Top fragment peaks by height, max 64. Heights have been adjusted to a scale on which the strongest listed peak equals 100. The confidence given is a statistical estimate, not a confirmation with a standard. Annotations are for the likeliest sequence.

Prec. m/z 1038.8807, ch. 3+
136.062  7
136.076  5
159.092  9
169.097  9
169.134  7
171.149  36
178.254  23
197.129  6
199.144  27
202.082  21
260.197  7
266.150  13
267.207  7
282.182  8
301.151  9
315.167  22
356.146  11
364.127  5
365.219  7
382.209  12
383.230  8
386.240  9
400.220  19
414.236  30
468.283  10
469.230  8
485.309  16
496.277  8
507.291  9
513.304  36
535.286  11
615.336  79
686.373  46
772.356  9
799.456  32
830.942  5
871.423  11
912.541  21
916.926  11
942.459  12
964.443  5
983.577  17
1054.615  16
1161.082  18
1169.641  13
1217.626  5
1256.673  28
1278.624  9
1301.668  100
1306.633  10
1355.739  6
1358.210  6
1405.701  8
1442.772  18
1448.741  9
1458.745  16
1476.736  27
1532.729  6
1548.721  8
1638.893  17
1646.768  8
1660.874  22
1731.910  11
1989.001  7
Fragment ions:
- y2, 260.197
- y5, 615.336
- y6, 686.373
- y7, 799.456
- y8, 912.541
- y9, 983.577
- y10, 1054.615
- y11, 1169.641
- y12, 1256.673
- y13, 1355.739
- y14, 1442.772
- y16, 1638.893
- y22^2+, 1161.082
- y23^2+, 1217.626
- y25^2+, 1301.668
- y26^2+, 1358.210
- y28^2+, 1458.745
- b2, 199.144
- b4, 400.220
- b5, 513.304
- b12, 1306.633
- b13, 1405.701
- b14, 1476.736
- b4-H2O, 382.209
- b5-NH3, 496.277
- a2, 171.149
- a5, 485.309
- a14, 1448.741
- internal PA, 169.097
- internal PV-CO, 169.134
- internal PV, 197.129
- internal SN, 202.082
- internal LPA, 282.182
- internal VSN, 301.151
- internal SNL, 315.167
- internal PEE, 356.146
- internal PAIT, 383.230
- internal VSNL, 414.236
- internal PEEI, 469.230
Best candidate: VVSNLPAITMEEVAPVSVSDAALLAPEEIK + a sodium ion in place of a proton (+21.982 Da) (site open)
Confidence in the match: 0.90
Taxon: Homo sapiens; Observed mass: 3113.620 Da

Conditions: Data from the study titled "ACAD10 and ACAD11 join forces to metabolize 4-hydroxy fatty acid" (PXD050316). Material from Homo sapiens was analysed. Sample conditions: material: cell lysate affinity pull-down; extract: anti-HA pull-down. The proteins were cleaved with trypsin. Setup: Orbitrap Fusion Lumos, HCD.